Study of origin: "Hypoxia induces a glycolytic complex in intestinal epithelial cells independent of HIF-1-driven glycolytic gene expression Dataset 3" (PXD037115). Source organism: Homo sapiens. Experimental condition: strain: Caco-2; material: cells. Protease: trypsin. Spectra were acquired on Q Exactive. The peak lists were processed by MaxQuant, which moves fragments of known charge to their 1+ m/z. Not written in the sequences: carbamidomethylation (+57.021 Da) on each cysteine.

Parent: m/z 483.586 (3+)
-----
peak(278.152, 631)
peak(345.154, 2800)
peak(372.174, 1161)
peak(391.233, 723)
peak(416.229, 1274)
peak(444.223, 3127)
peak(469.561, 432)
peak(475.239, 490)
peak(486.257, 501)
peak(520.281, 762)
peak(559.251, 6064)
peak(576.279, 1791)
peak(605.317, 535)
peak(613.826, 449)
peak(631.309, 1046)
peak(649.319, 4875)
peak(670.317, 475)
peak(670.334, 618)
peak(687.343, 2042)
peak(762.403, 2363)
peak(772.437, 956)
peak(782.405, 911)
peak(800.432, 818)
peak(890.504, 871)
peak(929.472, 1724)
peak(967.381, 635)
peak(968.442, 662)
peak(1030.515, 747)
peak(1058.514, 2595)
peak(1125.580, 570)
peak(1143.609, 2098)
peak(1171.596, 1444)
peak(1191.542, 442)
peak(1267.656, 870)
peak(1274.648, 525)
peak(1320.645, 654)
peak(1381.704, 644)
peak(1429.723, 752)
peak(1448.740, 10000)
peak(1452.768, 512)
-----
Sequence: [Acetyl]-MASINRTIEIMK, probable
Formula: C61H109N17O19S2 | Intensity explained: 44% | Neutral mass: 1447.736 Da
Annotation: [(278.152, "y2"), (391.233, "y3"), (520.281, "y4"), (890.504, "y7"), (559.251, "b5"), (929.472, "b8"), (1058.514, "b9"), (1171.596, "b10"), (1143.609, "a10"), (1448.740, "precursor")]